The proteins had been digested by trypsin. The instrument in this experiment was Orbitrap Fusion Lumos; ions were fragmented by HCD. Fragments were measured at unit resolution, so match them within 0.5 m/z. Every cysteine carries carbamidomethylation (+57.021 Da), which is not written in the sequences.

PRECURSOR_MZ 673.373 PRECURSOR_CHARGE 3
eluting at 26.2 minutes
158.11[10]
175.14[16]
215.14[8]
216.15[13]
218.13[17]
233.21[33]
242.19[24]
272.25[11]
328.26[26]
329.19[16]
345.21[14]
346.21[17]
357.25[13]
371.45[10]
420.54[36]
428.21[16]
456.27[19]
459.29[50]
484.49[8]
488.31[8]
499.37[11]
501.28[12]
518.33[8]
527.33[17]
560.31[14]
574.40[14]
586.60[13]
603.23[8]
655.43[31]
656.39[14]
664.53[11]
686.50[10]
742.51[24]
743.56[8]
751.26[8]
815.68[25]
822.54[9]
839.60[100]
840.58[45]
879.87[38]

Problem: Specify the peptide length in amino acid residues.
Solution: 18 residues.

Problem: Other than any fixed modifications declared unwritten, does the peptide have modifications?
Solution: No reportable modification.

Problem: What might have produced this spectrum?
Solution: FIKEETDTSKPAGLTKPR 99%

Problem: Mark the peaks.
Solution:
mz,ion
158.11,y1-NH3
175.14,y1
233.21,a2
272.25,y2
420.54,y8^2+
484.49,y9^2+
518.33,b4
686.50,y13^2+
742.51,y7
743.56,y7 13C
815.68,y15^2+
822.54,y8-NH3
839.60,y8
840.58,y8 13C
879.87,y16^2+

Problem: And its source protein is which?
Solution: ODAD1 central coiled coil region domain-containing protein (Tb07.10C21.340, Q582I1), residues 533 to 550.

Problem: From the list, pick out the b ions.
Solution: b4.

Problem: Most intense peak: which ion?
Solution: The ion observed at m/z 839.60 is y8. It represents the last 8 residues (PAGLTKPR), charge 1+.